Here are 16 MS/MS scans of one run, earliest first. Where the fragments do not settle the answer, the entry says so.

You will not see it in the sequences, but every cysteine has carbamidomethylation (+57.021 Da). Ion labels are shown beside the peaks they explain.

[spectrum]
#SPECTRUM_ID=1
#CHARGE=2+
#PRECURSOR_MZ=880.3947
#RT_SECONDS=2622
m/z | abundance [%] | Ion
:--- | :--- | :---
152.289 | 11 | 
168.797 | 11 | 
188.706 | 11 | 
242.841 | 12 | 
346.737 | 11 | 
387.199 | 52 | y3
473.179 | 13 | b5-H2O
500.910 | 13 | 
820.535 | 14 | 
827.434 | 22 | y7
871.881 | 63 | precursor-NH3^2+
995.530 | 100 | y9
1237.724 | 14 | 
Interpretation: CSGSVNCPAPTNKPDR [tentative]

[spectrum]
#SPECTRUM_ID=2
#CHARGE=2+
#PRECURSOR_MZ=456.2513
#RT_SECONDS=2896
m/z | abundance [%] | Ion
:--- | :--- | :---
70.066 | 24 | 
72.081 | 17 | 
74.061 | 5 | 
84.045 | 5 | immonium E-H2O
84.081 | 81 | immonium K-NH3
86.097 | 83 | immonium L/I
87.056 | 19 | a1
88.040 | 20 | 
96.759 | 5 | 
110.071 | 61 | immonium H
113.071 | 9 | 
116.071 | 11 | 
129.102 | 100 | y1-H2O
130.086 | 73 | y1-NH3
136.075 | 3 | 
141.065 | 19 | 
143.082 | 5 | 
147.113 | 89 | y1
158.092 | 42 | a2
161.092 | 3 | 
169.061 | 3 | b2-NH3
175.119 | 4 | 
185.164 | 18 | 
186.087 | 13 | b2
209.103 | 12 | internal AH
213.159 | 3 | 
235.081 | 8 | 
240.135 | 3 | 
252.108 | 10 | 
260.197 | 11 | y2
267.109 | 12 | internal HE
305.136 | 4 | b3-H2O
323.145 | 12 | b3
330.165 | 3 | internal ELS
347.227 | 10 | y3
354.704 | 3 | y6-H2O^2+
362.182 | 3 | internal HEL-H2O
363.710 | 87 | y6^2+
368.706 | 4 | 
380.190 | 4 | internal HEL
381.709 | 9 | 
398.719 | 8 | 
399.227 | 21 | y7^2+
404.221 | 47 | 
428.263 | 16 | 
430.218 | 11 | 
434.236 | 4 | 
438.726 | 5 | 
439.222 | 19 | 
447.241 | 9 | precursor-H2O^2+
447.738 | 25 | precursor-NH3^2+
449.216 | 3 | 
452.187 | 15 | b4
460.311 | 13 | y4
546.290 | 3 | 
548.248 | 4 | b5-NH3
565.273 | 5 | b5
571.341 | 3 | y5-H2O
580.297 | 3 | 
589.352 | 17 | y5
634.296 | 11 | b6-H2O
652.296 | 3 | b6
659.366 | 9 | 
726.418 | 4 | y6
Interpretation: NAHELSLK [confident]

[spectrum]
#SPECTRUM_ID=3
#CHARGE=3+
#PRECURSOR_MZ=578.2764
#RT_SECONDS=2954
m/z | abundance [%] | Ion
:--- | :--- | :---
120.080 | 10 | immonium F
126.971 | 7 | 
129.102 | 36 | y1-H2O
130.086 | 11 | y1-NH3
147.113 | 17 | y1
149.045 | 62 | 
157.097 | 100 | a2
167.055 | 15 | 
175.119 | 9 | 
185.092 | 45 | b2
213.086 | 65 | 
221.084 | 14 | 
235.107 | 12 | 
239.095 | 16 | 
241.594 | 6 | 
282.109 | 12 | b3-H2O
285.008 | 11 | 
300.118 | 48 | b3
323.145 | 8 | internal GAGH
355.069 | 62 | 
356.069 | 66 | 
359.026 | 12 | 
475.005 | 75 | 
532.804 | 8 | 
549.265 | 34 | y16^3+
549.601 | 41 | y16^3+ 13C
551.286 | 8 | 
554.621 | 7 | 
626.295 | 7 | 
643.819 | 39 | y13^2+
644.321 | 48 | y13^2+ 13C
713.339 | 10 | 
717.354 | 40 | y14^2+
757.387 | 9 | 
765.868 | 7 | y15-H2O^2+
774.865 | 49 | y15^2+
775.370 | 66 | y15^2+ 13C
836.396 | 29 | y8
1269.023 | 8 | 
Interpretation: SPDFGAGHKDGTETSVK [fairly confident]

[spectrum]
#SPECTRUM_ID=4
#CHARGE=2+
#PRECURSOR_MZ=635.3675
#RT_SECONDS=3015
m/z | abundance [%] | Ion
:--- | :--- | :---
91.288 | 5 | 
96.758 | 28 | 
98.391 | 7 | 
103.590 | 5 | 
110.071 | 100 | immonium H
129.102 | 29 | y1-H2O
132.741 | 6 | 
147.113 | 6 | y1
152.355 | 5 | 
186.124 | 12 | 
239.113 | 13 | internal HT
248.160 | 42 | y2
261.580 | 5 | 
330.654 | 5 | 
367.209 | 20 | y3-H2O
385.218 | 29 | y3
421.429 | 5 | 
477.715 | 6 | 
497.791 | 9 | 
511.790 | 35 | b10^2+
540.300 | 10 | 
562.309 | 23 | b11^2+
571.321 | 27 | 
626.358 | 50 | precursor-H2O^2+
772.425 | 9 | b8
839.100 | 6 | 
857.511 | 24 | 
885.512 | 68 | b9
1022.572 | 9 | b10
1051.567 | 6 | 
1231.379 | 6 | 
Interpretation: RGVTSGTLIHTK [fairly confident]

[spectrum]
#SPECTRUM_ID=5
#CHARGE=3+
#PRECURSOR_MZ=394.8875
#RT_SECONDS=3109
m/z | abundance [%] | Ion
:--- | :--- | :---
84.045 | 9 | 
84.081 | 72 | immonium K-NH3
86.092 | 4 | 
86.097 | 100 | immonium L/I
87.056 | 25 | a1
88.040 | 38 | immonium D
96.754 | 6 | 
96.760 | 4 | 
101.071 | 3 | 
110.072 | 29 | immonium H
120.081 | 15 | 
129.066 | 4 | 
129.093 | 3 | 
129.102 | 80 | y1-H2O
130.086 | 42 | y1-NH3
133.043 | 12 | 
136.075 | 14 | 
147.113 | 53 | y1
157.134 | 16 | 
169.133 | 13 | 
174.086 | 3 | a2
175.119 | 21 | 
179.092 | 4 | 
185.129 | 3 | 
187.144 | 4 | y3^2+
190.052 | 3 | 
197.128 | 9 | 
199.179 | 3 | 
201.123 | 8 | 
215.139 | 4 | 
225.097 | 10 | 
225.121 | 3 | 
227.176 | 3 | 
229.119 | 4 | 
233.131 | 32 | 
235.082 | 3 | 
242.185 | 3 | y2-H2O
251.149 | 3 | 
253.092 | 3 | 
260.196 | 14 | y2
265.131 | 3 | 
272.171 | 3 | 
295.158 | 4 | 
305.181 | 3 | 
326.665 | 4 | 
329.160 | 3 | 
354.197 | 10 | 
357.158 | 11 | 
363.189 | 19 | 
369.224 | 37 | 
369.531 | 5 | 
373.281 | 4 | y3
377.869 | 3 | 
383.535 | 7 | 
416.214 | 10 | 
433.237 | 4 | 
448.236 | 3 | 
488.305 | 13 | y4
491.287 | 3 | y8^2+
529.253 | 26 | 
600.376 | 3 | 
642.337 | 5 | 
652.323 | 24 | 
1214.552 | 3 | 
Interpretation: NSHLDKDIIK [confident]

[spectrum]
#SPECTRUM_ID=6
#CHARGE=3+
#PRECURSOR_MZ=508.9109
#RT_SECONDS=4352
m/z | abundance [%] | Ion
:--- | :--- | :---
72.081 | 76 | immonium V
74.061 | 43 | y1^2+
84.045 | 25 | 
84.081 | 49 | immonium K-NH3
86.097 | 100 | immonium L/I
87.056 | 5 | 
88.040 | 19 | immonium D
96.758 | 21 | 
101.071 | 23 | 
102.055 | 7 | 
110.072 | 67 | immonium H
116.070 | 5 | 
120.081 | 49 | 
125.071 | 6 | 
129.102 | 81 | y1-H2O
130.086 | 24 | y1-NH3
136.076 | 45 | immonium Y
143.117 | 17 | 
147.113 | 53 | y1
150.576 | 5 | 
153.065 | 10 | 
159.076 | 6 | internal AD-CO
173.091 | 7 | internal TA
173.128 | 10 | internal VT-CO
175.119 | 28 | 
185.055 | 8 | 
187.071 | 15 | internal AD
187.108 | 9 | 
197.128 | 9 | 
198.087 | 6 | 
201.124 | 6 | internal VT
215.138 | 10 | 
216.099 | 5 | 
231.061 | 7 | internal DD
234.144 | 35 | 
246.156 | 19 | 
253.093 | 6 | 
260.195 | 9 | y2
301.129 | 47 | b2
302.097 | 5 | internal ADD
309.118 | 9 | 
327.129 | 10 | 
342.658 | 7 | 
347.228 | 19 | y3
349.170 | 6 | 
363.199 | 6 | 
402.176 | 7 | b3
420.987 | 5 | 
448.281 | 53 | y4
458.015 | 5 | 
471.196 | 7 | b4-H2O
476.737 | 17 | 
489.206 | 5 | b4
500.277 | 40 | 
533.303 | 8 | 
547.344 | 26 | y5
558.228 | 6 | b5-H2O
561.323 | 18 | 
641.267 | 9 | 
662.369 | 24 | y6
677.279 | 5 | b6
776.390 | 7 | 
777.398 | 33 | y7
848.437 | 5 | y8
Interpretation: YHTSSTADDVTSLK [confident]

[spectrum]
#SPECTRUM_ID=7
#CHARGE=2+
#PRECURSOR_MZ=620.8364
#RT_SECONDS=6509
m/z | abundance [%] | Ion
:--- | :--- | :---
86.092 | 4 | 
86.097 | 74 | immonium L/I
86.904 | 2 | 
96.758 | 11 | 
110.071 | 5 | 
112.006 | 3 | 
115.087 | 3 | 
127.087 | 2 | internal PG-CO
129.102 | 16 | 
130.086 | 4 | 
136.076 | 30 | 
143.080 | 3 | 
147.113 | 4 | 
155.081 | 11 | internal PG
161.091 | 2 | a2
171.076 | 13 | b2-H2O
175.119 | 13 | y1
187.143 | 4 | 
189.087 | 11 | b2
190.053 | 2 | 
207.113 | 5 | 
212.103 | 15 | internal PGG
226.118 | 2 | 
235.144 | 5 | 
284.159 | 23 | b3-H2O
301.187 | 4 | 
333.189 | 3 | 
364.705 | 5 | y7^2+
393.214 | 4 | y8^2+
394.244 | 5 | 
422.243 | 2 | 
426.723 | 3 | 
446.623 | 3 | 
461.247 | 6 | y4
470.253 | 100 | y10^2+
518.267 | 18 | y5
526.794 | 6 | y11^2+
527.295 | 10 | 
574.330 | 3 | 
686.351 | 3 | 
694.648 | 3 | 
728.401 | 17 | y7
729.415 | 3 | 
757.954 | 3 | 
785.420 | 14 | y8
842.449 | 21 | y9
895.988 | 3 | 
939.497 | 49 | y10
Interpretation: STLPGGPIGGQTR [confident]

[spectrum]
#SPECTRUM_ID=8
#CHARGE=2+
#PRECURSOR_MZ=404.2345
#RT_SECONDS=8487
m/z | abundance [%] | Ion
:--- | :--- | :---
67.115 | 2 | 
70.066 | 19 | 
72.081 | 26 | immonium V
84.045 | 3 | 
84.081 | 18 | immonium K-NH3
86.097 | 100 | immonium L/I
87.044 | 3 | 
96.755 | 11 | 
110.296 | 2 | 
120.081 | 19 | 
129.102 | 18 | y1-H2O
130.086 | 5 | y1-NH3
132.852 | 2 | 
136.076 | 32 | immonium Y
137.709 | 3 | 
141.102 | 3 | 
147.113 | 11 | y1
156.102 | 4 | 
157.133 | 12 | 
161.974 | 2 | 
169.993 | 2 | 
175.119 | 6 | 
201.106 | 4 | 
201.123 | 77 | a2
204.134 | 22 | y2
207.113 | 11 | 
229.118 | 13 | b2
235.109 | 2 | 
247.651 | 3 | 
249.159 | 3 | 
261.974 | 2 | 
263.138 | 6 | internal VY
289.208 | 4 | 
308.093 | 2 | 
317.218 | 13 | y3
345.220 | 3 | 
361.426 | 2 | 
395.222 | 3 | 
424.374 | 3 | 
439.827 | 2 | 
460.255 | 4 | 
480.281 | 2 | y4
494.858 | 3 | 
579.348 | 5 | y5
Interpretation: DIVYLGK [confident]

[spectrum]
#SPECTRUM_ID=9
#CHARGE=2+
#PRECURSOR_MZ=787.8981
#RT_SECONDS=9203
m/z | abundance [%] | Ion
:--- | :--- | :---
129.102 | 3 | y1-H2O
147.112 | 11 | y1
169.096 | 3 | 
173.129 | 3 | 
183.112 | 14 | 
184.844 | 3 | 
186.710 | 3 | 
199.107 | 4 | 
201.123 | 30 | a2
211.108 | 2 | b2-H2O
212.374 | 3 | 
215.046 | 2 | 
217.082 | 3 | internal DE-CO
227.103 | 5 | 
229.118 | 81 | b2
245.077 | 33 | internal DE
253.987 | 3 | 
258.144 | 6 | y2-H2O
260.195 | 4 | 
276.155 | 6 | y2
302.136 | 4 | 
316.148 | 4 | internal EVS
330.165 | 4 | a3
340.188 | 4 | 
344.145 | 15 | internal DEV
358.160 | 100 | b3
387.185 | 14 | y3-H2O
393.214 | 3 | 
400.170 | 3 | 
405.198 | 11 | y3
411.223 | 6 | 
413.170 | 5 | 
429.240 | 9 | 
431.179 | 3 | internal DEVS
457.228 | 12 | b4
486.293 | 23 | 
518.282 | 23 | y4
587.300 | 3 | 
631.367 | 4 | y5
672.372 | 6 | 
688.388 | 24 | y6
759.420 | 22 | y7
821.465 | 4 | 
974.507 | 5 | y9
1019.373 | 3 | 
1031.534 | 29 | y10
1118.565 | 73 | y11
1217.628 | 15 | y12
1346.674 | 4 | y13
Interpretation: IDEVSGSQAGLLEEK [confident]

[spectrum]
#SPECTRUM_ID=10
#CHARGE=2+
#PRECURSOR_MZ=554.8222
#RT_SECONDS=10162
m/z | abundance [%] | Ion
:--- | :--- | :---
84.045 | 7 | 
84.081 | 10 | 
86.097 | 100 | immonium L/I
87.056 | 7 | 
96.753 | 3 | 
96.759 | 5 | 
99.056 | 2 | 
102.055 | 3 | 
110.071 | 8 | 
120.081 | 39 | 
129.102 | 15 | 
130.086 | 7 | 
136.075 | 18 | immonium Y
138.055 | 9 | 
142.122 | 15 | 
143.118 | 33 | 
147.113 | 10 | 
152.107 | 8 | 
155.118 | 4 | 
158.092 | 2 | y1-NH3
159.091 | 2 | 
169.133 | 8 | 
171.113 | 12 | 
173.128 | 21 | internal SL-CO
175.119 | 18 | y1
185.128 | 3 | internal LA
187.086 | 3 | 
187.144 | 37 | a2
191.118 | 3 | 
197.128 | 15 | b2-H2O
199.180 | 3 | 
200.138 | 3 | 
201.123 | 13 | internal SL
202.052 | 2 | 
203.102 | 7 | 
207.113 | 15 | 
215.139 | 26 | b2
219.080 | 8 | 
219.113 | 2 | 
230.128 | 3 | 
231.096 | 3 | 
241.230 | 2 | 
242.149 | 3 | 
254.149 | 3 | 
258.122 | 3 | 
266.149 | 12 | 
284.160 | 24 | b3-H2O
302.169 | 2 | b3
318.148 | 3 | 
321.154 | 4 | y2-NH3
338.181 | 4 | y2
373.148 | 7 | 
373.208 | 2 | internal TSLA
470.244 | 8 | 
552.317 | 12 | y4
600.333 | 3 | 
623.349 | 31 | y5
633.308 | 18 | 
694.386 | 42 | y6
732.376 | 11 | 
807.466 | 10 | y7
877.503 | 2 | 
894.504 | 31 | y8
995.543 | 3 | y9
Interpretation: LTSLAATIYR [confident]

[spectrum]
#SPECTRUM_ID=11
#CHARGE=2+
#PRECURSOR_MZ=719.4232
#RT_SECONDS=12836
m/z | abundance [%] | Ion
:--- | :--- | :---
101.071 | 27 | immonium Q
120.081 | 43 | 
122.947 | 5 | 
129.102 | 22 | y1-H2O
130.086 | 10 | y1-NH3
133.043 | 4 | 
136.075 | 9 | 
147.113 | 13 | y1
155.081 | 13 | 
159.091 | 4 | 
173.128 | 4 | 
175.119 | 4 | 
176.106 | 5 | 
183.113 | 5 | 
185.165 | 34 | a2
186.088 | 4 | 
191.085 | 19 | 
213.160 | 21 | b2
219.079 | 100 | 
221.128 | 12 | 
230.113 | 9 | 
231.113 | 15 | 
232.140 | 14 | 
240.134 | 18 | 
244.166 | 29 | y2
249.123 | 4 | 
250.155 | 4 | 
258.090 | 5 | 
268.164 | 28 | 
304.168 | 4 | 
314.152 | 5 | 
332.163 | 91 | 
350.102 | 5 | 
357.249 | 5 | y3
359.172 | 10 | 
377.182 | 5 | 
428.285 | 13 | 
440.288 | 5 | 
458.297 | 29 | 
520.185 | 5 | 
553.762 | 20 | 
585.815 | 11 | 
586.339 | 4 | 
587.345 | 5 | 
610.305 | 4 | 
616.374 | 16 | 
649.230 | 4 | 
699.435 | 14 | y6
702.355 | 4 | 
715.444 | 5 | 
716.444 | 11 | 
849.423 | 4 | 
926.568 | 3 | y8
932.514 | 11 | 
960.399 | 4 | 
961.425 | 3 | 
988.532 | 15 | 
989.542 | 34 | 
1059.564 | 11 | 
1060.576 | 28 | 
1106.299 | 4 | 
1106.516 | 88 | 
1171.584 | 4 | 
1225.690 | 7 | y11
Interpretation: LVANNNLLTQLPK [fairly confident]

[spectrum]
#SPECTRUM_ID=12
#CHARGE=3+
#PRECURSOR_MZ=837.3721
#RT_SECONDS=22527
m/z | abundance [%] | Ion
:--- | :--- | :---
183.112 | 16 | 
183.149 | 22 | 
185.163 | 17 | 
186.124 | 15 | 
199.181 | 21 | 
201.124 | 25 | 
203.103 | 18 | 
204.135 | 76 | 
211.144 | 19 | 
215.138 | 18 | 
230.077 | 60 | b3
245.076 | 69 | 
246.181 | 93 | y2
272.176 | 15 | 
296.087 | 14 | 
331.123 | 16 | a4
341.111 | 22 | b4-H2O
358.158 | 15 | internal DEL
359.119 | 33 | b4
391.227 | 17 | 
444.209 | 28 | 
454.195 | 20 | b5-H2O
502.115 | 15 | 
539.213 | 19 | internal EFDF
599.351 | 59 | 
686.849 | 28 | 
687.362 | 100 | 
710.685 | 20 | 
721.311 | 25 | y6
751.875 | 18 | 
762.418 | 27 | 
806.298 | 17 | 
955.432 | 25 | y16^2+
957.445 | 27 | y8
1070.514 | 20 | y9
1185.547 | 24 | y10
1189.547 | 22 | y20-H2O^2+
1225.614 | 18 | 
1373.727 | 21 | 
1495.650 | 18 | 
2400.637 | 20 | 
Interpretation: GGDELEFDFESVDLHVNDMDVK [fairly confident]

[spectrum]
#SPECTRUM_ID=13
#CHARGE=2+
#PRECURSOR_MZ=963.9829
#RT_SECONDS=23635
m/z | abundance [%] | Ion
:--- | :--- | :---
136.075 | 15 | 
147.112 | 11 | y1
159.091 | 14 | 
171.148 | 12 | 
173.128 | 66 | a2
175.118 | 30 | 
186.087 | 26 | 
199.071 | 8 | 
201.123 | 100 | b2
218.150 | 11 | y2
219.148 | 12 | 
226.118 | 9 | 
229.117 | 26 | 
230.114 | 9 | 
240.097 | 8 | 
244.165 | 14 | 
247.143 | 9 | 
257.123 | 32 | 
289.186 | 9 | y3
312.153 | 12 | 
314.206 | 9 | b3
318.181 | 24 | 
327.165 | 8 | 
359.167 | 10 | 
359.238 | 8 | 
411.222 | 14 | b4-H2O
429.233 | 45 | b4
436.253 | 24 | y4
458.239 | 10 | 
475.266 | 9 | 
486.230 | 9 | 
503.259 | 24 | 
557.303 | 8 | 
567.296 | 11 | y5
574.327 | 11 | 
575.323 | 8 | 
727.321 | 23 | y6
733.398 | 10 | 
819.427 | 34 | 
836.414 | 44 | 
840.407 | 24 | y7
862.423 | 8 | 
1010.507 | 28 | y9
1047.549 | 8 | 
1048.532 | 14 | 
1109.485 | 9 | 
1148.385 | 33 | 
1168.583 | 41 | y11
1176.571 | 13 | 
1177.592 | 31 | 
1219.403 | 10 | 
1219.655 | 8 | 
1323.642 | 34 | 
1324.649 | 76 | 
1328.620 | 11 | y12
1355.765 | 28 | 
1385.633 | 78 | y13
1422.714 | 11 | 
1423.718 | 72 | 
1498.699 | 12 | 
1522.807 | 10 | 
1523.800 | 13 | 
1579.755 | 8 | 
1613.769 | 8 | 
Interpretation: TVLDIGCGTGILCMFAAK [fairly confident]

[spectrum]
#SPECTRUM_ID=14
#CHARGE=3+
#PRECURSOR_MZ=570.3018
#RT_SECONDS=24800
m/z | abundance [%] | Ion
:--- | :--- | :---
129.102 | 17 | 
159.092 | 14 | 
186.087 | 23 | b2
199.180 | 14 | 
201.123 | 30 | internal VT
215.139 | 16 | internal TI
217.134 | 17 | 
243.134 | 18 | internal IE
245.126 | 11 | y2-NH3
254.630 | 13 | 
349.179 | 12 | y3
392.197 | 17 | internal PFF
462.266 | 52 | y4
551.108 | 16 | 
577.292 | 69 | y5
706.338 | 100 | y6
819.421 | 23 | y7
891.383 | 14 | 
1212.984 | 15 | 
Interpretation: ANPFFVTIIEDLSSR [fairly confident]

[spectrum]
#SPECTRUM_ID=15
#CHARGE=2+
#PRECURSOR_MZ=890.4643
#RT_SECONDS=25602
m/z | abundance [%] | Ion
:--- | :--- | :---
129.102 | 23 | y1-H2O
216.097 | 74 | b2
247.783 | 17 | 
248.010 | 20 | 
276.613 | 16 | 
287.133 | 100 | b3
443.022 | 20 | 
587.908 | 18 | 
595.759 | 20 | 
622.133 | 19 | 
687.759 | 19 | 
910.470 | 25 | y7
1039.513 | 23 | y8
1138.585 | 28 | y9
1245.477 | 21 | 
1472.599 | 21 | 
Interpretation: TNAIEIVEEMLNYLK [fairly confident]

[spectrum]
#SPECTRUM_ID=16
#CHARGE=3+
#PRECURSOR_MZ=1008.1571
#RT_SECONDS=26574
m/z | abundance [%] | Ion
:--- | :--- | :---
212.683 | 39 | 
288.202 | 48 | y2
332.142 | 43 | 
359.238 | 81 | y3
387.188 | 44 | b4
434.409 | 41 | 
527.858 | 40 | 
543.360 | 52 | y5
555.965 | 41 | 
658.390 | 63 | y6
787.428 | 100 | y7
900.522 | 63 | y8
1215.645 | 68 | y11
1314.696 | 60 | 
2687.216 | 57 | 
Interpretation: ASEVCGSVEMDTTLEVVDSLIEDLAAIR [fairly confident]

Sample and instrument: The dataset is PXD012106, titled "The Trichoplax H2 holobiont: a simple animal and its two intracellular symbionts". Organism of origin: Trichoplax sp. H2. Sample details: material: whole animals. Proteolysis: trypsin. How were the spectra acquired? On Q Exactive, using HCD.